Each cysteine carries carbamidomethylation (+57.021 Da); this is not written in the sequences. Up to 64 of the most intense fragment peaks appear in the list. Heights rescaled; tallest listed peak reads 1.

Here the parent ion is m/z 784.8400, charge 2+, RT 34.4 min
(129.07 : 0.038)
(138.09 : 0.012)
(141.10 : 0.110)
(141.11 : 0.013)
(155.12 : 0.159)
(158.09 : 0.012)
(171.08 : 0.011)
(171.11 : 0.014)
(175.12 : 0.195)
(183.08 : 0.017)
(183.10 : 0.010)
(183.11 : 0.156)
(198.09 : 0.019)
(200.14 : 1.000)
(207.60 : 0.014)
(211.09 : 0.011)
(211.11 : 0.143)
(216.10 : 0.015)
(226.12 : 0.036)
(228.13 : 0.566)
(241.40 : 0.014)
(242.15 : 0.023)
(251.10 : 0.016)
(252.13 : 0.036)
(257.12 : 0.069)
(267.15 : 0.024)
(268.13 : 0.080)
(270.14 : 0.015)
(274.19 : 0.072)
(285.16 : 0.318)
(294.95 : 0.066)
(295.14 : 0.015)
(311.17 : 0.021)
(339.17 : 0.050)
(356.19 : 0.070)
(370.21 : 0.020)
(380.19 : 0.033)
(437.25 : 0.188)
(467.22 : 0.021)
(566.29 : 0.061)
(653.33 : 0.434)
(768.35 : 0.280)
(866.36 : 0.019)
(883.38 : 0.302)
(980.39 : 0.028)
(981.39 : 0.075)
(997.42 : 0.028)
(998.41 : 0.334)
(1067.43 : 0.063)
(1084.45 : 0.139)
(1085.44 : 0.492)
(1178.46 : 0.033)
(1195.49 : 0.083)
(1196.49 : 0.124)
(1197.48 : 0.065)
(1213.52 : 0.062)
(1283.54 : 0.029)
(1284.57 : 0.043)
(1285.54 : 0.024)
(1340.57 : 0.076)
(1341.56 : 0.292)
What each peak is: {"y1+": 175.12, "y2+": 274.19, "y3+": 437.25, "y4+": 566.29, "y5+": 653.33, "y6+": 768.35, "y7+": 883.38, "y8+": 998.41, "y9+": 1085.44, "y12+": 1341.56, "b2+": 228.13, "b3+": 285.16, "b4+": 356.19, "y1-NH3+": 158.09, "y7-NH3+": 866.36, "y8-H2O+": 980.39, "y8-NH3+": 981.39, "y9-H2O+": 1067.43, "y10-H2O+": 1195.49, "b2-NH3+": 211.11, "b3-H2O+": 267.15, "b3-NH3+": 268.13, "b4-NH3+": 339.17, "b5-NH3+": 467.22, "a2+": 200.14, "int. GA": 129.07, "int. IG": 171.11, "int. QS-H2O": 198.09, "int. QS": 216.10, "int. IGA": 242.15, "int. GAQ": 257.12, "int. IGAQ": 370.21}
Putative IDs:
1) NIGAQSN[Deamidated]DDSEYVR, 90%
Modifications: deamidation on N7
Elemental formula: C63H97N19O28
Matched intensity: 80%
Cleavages seen: 12 of 13
Protein's organism: Homo sapiens
Neutral mass: 1567.665 Da
Stretches of unproven order: N1-I2

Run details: organism=Homo sapiens. Digestion enzyme: trypsin. The fragments were produced by HCD.